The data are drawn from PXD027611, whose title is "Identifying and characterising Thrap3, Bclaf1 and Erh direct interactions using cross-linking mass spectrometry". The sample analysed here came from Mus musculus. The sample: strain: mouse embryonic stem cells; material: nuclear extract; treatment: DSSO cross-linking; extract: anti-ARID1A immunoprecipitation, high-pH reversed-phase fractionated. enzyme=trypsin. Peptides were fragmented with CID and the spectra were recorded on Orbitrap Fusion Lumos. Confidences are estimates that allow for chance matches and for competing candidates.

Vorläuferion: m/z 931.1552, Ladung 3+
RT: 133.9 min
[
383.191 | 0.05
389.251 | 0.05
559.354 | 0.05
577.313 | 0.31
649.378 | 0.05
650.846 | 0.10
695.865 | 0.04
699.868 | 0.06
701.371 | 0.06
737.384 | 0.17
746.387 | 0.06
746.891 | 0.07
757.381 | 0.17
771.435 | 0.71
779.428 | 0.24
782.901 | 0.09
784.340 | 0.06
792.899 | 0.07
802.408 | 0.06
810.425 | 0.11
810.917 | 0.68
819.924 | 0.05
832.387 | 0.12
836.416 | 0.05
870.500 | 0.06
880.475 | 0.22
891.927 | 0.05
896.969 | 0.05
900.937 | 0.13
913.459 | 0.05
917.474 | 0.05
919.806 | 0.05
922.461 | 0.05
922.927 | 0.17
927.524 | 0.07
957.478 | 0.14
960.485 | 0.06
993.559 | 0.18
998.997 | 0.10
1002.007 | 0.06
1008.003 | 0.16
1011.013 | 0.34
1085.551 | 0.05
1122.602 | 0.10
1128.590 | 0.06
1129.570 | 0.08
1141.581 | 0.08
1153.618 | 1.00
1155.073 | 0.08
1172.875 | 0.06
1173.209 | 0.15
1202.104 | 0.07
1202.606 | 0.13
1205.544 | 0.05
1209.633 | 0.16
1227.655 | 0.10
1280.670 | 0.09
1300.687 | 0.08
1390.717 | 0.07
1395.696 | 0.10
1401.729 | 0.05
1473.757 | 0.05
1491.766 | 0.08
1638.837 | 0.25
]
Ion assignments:
y11	1153.618
y7	771.435
y11(2+)	577.313
b15	1638.837
y12(2+)	650.846
b12	1227.655
y14(2+)	782.901
b14	1491.766
y12	1300.687
b13	1390.717
y9	927.524
b11	1128.590
y13(2+)	701.371
y8	870.500
internal PEGV	383.191
b14-H2O	1473.757
y13	1401.729
y3	389.251
y5	559.354
What it could be: {"LVTAVSNN(deam)TVQVYTFPEGVPDGILTR": "40%", "LVTAVSN(deam)NTVQVYTFPEGVPDGILTR": "30%", "LVTAVSNNTVQ(deam)VYTFPEGVPDGILTR": "15%"}
Same sequence; the site is what is uncertain.
Source protein: WD repeat and HMG-box DNA-binding protein 1 (Wdhd1, P59328)
Residues: 67-92
Organism: Mus musculus